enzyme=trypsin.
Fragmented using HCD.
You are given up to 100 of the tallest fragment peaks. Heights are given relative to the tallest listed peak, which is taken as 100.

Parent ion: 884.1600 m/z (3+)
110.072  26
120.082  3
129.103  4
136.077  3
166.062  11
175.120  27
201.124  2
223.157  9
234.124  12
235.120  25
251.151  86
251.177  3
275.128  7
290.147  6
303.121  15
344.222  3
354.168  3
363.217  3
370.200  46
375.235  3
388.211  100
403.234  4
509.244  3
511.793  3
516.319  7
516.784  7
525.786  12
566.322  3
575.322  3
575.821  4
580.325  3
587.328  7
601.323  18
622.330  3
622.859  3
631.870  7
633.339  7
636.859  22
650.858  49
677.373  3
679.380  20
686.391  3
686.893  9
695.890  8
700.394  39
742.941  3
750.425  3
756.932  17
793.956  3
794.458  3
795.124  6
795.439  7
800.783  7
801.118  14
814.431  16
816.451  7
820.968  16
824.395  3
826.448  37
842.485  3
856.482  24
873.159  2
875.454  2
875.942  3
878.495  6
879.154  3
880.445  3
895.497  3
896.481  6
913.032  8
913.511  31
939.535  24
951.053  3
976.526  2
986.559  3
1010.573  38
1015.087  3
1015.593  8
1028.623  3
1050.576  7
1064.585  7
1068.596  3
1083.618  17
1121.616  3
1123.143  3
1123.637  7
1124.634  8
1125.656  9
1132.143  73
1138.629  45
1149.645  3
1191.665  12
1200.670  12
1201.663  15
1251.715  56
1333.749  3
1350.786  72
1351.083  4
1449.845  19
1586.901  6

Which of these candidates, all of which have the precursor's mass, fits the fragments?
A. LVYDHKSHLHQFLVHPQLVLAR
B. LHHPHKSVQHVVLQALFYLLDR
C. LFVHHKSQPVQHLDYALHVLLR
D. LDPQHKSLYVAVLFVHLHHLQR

B

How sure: highly likely, 90%
Identified fragments: 110.07 is Imm-H, 120.08 is Imm-F, 136.08 is Imm-Y, 175.12 is y1, 223.16 is a2, 235.12 is int. HP, 251.15 is b2, 275.13 is int. HH, 290.15 is y2, 363.22 is int. PHK, 370.20 is b3-H2O, 388.21 is b3, 403.23 is y3, 516.32 is y4, 601.32 is b10²⁺, 622.33 is b5, 650.86 is b11²⁺, 677.37 is int. PHKSVQ, 679.38 is y5, 700.39 is b12²⁺, 750.43 is b6, 756.93 is b13²⁺, 793.96 is y13²⁺, 794.46 is y13²⁺ 13C, 800.78 is y20³⁺, 801.12 is y20³⁺ 13C, 820.97 is b14²⁺, 826.45 is y6, 856.48 is b15²⁺, 878.50 is prec-NH3³⁺, 913.03 is b16²⁺, 939.54 is y7, 986.56 is b17²⁺, 1010.57 is y8, 1015.09 is y17²⁺, 1064.59 is b9, 1083.62 is y18²⁺, 1123.14 is y19-H2O²⁺, 1123.64 is y19-NH3²⁺, 1124.63 is b19²⁺, 1132.14 is y19²⁺, 1138.63 is y9, 1191.67 is y20-H2O²⁺, 1200.67 is y20²⁺, 1251.72 is y10, 1333.75 is y11-NH3, 1350.79 is y11, 1449.85 is y12, 1586.90 is y13